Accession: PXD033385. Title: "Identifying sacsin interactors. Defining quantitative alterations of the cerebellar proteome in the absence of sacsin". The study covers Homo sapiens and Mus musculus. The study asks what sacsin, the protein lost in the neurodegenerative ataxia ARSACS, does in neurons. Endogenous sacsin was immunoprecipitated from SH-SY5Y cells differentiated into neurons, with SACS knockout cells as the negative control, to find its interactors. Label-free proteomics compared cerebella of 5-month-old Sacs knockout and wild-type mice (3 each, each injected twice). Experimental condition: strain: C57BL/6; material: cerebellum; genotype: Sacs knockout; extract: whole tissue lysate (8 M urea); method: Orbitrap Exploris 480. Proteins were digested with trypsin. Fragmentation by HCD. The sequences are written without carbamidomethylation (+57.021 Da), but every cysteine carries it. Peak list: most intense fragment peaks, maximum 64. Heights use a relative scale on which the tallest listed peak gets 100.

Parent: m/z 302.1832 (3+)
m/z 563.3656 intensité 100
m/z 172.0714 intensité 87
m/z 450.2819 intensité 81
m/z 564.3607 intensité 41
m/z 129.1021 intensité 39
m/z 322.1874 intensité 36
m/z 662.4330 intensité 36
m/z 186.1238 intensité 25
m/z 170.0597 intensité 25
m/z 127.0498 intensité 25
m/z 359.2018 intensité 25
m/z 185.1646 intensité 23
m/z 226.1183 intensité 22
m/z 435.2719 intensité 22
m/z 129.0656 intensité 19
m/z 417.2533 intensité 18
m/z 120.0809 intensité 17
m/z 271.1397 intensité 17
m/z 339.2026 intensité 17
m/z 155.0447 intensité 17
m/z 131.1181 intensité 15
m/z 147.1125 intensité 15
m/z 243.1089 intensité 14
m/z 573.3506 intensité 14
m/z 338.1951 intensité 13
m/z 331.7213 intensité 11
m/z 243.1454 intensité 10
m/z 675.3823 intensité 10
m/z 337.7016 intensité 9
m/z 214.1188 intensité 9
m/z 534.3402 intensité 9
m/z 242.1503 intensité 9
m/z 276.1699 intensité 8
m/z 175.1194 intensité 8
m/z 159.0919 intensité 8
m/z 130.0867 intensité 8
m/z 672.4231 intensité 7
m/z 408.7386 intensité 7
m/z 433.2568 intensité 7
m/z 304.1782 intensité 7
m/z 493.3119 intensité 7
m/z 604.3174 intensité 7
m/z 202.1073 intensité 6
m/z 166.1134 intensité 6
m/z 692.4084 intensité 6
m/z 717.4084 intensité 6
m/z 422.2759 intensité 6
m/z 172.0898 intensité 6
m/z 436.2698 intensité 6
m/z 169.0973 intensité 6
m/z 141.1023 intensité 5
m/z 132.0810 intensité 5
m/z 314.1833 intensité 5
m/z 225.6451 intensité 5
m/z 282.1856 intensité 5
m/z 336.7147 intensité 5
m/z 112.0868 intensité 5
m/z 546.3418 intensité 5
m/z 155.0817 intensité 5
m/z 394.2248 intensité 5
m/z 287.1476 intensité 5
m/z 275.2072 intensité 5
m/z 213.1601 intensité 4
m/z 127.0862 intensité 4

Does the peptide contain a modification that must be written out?
No modifications to list.

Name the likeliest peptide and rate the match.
{"AGNVIFRK": 0.99}

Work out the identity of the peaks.
147.1125	y1
450.2819	y3
225.6451	y3++
563.3656	y4
282.1856	y4++
662.4330	y5
331.7213	y5++
417.2533	y7++
129.0656	b2
243.1089	b3
129.1021	y1-H2O
130.0867	y1-NH3
433.2568	y3-NH3
546.3418	y4-NH3
408.7386	y7-NH3++
271.1397	int GNV
112.0868	imm. R-NH3
120.0809	imm. F

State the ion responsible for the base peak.
The annotation at m/z 563.3656 is y4, which stands for the last 4 residues (IFRK), charge 1+.